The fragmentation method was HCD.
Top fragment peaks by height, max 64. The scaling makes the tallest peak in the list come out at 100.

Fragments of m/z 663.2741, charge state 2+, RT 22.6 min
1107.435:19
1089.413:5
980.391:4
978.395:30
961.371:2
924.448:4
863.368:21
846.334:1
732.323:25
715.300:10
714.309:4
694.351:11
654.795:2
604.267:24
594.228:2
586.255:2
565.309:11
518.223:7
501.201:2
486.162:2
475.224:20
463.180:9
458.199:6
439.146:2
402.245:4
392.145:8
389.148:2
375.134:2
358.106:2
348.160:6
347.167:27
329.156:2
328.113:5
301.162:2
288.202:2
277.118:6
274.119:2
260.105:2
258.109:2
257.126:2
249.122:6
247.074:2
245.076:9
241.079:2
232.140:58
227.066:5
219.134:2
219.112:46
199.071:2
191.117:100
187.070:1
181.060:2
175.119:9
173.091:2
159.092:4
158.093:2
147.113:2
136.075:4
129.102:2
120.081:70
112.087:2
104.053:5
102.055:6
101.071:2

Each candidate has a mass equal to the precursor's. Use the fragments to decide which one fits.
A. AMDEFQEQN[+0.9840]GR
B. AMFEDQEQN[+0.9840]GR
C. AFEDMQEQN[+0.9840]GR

C, AFEDMQEQN[+0.9840]GR. Matches among the b and y ions: 7 for A, 7 for B and 13 for C.

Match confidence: 99%
Fragment assignments: imm(Q) at 101.071, imm(E) at 102.055, imm(M) at 104.053, imm(R-17) at 112.087, imm(F) at 120.081, y_1-17 at 158.093, y_1 at 175.119, a_2 at 191.117, b_2 at 219.112, internal ED-18 at 227.066, y_2 at 232.140, internal ED at 245.076, internal DM at 247.074, internal FE-28 at 249.122, internal QE at 258.109, internal MQ at 260.105, internal FE at 277.118, y_3-18 at 329.156, y_3 at 347.167, b_3 at 348.160, internal DMQ at 375.134, internal MQE at 389.148, internal FED at 392.145, y_4-17 at 458.199, b_4 at 463.180, y_4 at 475.224, y_5-18 at 586.255, b_5 at 594.228, y_5 at 604.267, y_6-18 at 714.309, y_6-17 at 715.300, y_6 at 732.323, y_7-17 at 846.334, y_7 at 863.368, b_8-18 at 961.371, y_8 at 978.395, y_9-18 at 1089.413, y_9 at 1107.435